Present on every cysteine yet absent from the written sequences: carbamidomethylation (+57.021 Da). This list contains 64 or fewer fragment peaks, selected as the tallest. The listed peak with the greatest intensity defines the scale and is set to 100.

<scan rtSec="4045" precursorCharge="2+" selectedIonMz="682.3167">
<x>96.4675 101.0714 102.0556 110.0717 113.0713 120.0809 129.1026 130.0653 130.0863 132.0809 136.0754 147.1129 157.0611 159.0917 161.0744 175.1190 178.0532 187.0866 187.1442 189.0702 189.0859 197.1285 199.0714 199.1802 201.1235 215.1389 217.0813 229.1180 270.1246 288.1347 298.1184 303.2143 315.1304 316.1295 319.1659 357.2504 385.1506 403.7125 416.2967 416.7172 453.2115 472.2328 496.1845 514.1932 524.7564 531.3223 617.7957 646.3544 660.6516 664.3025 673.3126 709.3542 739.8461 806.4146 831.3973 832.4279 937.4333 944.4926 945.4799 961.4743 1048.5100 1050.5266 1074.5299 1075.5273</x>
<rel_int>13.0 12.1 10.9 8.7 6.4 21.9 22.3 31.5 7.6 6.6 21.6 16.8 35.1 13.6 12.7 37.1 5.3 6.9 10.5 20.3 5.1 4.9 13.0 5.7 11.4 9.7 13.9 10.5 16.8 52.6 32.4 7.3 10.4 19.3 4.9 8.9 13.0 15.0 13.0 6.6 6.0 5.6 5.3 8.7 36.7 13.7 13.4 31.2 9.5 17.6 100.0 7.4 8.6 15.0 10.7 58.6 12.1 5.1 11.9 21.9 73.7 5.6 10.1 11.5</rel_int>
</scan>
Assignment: EWSEWDDLKR
Chance of being right: 0.99
PTMs: none | Precursor mass error: -1.2 ppm | Matched intensity: 57% | Backbone bonds with an ion: 9 of 9 | Protein match: 26S proteasome non-ATPase regulatory subunit 13 (WBGene00112274, A0A2A6B9J5) | Taxon: Pristionchus pacificus | Observed mass: 1362.619 Da | Order taken from the database: none
Matched peaks: 175.1190: y1, 303.2143: y2, 416.2967: y3, 531.3223: y4, 646.3544: y5, 832.4279: y6, 416.7172: y6²⁺, 961.4743: y7, 1048.5100: y8, 524.7564: y8²⁺, 617.7957: y9²⁺, 316.1295: b2, 472.2328: y7-H2O²⁺, 298.1184: b2-H2O, 385.1506: b3-H2O, 514.1932: b4-H2O, 102.0556: a1, 288.1347: a2, 673.3126: prec-H2O²⁺, 189.0859: internal SE-CO, 199.0714: internal SE-H2O, 201.1235: internal DL-CO, 217.0813: internal SE, 229.1180: internal DL, 159.0917: immonium W

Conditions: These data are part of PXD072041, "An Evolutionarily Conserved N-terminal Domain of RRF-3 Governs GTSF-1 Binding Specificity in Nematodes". Species in the dataset: Caenorhabditis briggsae and Pristionchus pacificus. Recorded for this sample: material: whole animals (gravid adults); genotype: wild type; treatment: IgG control (rabbit IgG); time: adult; extract: immunoprecipitation. Enzyme: trypsin. Run on Q Exactive Plus, fragmented with HCD.